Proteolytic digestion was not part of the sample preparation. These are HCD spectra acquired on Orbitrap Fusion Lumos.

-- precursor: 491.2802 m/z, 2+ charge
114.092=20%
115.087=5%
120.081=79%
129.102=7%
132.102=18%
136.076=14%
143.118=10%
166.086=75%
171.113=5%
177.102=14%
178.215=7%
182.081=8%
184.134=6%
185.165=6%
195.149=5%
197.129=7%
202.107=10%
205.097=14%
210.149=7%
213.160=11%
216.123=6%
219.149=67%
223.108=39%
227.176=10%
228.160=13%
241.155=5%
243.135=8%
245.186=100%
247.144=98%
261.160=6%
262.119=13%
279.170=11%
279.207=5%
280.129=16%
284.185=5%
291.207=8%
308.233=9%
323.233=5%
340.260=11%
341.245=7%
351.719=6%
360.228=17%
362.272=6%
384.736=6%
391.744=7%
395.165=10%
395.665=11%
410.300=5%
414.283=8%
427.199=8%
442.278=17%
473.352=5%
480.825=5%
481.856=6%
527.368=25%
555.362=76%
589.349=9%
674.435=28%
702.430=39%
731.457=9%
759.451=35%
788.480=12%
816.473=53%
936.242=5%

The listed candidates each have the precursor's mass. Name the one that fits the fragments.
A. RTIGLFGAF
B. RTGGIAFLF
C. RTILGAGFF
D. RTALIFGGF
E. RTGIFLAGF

(D)

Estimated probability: 99%
Annotated peaks: 166.09 -> y1 +F, 223.11 -> y2 +G, 280.13 -> y3 +G, 427.20 -> y4 +F, 442.28 -> b4, 555.36 -> b5 +I, 702.43 -> b6 +F, 351.72 -> b6²⁺, 759.45 -> b7 +G, 816.47 -> b8 +G, 205.10 -> y2-H2O, 262.12 -> y3-H2O, 414.28 -> a4, 527.37 -> a5, 674.44 -> a6, 731.46 -> a7, 788.48 -> a8, 120.08 -> immonium F